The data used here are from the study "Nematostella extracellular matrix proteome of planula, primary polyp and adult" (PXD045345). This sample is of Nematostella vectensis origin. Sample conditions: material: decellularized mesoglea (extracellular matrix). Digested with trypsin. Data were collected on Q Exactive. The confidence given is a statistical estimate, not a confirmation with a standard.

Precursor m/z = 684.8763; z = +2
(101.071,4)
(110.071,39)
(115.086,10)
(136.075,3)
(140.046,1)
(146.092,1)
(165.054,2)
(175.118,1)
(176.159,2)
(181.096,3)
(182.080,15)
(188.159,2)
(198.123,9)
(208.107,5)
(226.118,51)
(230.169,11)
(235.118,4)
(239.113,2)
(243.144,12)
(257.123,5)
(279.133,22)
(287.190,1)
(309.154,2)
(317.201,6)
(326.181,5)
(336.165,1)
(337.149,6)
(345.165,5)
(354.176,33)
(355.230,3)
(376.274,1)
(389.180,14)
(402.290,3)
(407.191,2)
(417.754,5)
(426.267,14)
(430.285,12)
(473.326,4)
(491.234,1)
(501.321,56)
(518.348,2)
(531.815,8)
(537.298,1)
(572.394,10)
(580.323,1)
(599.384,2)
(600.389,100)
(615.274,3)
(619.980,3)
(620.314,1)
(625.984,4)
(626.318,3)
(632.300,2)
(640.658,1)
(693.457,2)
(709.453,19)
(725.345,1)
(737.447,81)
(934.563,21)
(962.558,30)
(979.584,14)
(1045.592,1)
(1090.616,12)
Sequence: [TMT6plex]-SIAVHPQQPY (confidence 99%)
Mass error: -1.5 ppm; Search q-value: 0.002; Protein match: Coatomer subunit beta' (NEMVEDRAFT_v1g239070, A7RL77); Order not fixed by the main ion series: none
Fragment ions: immonium Q at 101.07 | immonium H at 110.07 | immonium Y at 136.08 | y1 at 182.08 | int. PQ-CO at 198.12 | int. PQ at 226.12 | intact tag at 230.17 | int. HP at 235.12 | int. QQ at 257.12 | y2 at 279.13 | b1 at 317.20 | int. PQQ at 354.18 | y3-H2O at 389.18 | a2 at 402.29 | y3 at 407.19 | b6²⁺ at 417.75 | b2 at 430.29 | a3 at 473.33 | int. HPQQ at 491.23 | b3 at 501.32 | b8-NH3²⁺ at 537.30 | a4 at 572.39 | b4 at 600.39 | y5-NH3 at 615.27 | y5 at 632.30 | a5 at 709.45 | b5 at 737.45 | a7 at 934.56 | b7 at 962.56 | b8 at 1090.62